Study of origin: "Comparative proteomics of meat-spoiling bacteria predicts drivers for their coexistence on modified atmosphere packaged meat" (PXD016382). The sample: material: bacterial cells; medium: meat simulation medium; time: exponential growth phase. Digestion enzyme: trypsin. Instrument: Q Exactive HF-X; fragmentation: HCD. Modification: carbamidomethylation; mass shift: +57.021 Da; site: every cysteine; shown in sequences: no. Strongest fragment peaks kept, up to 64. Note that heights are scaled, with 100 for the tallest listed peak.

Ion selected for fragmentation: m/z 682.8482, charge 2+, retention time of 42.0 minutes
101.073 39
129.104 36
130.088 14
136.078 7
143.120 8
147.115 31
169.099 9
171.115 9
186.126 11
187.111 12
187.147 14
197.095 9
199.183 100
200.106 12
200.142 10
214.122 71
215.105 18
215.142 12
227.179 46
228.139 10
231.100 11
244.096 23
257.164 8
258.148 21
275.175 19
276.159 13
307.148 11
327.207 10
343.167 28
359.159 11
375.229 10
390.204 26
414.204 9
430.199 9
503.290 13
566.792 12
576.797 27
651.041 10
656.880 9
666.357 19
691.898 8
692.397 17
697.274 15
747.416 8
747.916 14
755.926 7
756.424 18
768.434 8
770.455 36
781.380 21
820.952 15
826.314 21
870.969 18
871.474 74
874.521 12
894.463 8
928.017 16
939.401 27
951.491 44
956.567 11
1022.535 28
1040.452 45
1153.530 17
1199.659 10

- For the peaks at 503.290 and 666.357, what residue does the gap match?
  Delta = 163.067; match: tyrosine (Y) (residue mass 163.063).

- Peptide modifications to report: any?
  No, nothing to report.

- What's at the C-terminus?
  Residue: lysine (K).

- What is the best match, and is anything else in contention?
  VDQAGLDYIDQK
Est. probability: 99%
Other candidates: none

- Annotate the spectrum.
    147.12 y1
  275.18 y2
  390.20 y3
  503.29 y4
  666.36 y5
  781.38 y6
  894.46 y7
  951.49 y8
  1022.54 y9
  215.11 b2
  343.17 b3
  414.20 b4
  129.10 y1-H2O
  130.09 y1-NH3
  257.16 y2-H2O
  258.15 y2-NH3
  566.79 y10-H2O++
  197.10 b2-H2O
  187.11 a2
  101.07 Imm-Q
  136.08 Imm-Y
Probable co-eluting peptide: VNITLECTECK (2+, m/z 683.83): b2 214.12, y2 307.15, b3 327.21, y5 697.27, y6 826.31, y7 939.40, y8 1040.45